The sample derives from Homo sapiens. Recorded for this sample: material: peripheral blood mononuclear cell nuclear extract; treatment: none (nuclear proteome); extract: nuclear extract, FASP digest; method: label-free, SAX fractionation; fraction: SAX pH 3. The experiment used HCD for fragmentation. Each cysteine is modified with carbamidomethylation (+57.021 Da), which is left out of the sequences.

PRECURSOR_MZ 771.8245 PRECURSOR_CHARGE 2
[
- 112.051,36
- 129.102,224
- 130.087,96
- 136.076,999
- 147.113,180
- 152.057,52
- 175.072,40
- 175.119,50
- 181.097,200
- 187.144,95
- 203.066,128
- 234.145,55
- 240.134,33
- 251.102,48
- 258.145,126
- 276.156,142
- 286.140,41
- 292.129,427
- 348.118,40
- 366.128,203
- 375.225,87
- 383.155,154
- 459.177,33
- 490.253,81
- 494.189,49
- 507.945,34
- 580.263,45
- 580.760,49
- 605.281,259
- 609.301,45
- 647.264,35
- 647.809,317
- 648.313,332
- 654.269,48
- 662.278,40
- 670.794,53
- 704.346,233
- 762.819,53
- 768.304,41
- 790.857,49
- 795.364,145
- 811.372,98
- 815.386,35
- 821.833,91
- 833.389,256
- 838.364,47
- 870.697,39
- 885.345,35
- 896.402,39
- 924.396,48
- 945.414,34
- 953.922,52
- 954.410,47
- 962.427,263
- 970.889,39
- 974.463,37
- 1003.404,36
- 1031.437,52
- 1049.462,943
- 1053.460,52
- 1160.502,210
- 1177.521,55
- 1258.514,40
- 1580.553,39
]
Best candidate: SDYQSEEVDDVEK
Confidence in the match: 99%
Elemental formula: C63H95N15O30
Theoretical neutral mass: 1541.6369 Da
Explained intensity: 67%
Bond coverage: 11 of 12
Stretches of unproven order: S1-D2
Explained peaks: 147.11: y1, 276.16: y2, 375.23: y3, 490.25: y4, 605.28: y5, 704.35: y6, 833.39: y7, 962.43: y8, 1049.46: y9, 1177.52: y10, 670.79: y11^2, 203.07: b2, 366.13: b3, 494.19: b4, 129.10: y1-H2O, 130.09: y1-NH3, 258.15: y2-H2O, 815.39: y7-H2O, 945.41: y8-NH3, 1160.50: y10-NH3, 580.26: y10-H2O^2, 580.76: y10-NH3^2, 662.28: y11-NH3^2, 348.12: b3-H2O, 175.07: a2, 762.82: precursor-H2O^2, 292.13: YQ internal, 136.08: Imm-Y